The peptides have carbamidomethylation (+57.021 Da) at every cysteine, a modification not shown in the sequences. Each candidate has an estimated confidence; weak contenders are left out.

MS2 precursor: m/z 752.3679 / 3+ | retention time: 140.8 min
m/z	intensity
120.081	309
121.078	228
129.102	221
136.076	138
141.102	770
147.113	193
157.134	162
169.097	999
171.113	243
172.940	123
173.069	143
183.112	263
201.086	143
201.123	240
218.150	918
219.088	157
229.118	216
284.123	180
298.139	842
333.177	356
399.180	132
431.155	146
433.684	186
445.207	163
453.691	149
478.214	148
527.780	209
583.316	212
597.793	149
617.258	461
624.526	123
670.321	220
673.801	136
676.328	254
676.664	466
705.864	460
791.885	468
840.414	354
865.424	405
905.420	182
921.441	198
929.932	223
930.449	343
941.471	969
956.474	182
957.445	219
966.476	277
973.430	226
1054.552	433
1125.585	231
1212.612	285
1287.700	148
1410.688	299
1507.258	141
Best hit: LDPAEFGDPTSAITEQHIDAK
Posterior probability: 0.99
Elemental formula: C98H151N25O36 | Precursor mass error: +2.9 ppm
Matched peaks: 169.10 internal PA; 941.47 y8; 218.15 y2; 298.14 internal PAE; 141.10 internal PA-CO; 791.89 y15(2+); 676.66 y19(3+) M+1; 617.26 internal PAEFGD; 705.86 y13(2+); 1054.55 y9; 865.42 y16(2+); 333.18 y3; 840.41 y7; 120.08 imm F; 1212.61 y11; 676.33 y19(3+); 201.12 a2; 1125.59 y10; 129.10 y1-H2O; 229.12 b2; 583.32 y5; 527.78 y9(2+); 921.44 y17-NH3(2+); 147.11 y1; 905.42 b17(2+); 284.12 internal DPA; 445.21 internal PAEF; 201.09 internal AE

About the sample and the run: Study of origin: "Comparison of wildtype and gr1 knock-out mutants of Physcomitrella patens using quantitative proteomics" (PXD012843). Sampled organism(s): Physcomitrium patens. Sample details: material: protonema; treatment: low light; mixed genotypes: wild type background (plastid roGFP2 sensor line) and gr1 knockout. Enzyme: trypsin. Fragment spectra were generated by HCD and measured on Q Exactive.